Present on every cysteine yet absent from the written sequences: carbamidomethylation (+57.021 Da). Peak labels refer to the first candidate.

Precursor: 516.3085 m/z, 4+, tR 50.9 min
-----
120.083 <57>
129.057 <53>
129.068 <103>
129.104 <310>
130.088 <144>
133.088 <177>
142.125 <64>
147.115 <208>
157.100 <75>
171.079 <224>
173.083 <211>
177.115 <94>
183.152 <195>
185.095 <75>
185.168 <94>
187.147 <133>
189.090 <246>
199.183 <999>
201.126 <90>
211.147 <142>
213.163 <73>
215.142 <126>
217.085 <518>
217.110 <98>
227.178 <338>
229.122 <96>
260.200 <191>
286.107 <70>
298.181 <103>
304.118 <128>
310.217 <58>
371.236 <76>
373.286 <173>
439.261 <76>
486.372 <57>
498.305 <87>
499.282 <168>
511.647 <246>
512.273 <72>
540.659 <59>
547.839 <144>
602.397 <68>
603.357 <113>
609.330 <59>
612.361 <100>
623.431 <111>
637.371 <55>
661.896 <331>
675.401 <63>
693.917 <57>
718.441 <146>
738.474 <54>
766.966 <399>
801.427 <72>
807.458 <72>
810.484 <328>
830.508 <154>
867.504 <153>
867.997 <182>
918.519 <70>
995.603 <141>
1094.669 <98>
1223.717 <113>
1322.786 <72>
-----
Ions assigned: 147.115 is y1, 260.200 is y2, 373.286 is y3, 187.147 is y3^2+, 486.372 is y4, 623.431 is y5, 867.504 is y7, 995.603 is y8, 498.305 is y8^2+, 1094.669 is y9, 547.839 is y9^2+, 1223.717 is y10, 612.361 is y10^2+, 1322.786 is y11, 661.896 is y11^2+, 718.441 is y12^2+, 766.966 is y13^2+, 511.647 is y13^3+, 810.484 is y14^2+, 540.659 is y14^3+, 867.997 is y15^2+, 918.519 is y16^2+, 227.178 is b2, 129.104 is y1-18, 130.088 is y1-17, 603.357 is y10-18^2+, 310.217 is b3-18, 609.330 is b6-18, 199.183 is a2, 157.100 is internal SP-28, 183.152 is internal PI-28, 185.095 is internal SP, 185.168 is internal IV-28, 189.090 is internal TD-28, 201.126 is internal VE-28, 211.147 is internal PI, 213.163 is internal IV, 215.142 is internal LT, 217.085 is internal TD, 229.122 is internal VE, 286.107 is internal TDS-18, 298.181 is internal SPI, 304.118 is internal TDS, 439.261 is internal PIVE
Assignment: ILTDSPIVEVKEDHILLK 0.99
Explained intensity: 79% | Cleavages seen: 15 of 17 | Precursor neutral mass: 2061.205 Da

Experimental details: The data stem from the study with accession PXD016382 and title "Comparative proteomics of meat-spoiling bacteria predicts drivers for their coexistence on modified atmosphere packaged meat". Sample conditions: material: bacterial cells; medium: meat simulation medium; time: exponential growth phase. Digestion: trypsin. Mass spectrometer Q Exactive HF-X, fragmentation HCD.